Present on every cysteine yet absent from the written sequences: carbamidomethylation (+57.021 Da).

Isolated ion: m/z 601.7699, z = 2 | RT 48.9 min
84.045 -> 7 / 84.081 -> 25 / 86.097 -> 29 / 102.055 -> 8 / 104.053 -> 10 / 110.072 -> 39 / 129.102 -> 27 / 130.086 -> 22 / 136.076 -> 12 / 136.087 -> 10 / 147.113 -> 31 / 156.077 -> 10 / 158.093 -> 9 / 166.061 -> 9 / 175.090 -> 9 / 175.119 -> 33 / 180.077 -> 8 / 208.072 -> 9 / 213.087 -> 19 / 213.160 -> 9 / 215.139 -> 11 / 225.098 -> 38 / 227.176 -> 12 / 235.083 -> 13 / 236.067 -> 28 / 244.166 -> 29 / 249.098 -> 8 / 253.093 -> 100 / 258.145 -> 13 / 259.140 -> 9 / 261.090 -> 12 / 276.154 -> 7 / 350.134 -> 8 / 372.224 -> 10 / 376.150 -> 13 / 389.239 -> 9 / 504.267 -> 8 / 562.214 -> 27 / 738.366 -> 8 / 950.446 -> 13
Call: DHPDYADLEK
Certainty: almost certain, 99%
PTMs: none | Molecular formula: C52H75N13O20 | Theoretical neutral mass: 1201.5251 Da | Error: +0.1 ppm | Share of listed intensity explained: 67% | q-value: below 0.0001 | Measured neutral mass: 1201.525 Da
Annotated peaks: 84.045 [imm(E-H2O)], 84.081 [imm(K-NH3)], 86.097 [imm(L/I)], 102.055 [imm(E)], 110.072 [imm(H)], 129.102 [y1-H2O+], 130.086 [y1-NH3+], 136.076 [imm(Y)], 147.113 [y1+], 213.087 [PD internal], 225.098 [a2+], 235.083 [b2-H2O+], 253.093 [b2+], 258.145 [y2-H2O+], 276.154 [y2+], 350.134 [DYA internal], 376.150 [PDY internal], 389.239 [y3+], 504.267 [y4+], 562.214 [PDYAD internal], 738.366 [y6+], 950.446 [y8+]

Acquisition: The sample was obtained from Staphylococcus aureus. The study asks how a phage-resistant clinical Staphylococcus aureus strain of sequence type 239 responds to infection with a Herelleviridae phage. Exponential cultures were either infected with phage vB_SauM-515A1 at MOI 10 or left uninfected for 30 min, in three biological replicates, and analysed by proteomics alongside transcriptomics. Sample conditions: strain: SA191REV (sequence type 239); material: cells; medium: LB. The digesting enzyme was trypsin. Recorded on Q Exactive HF.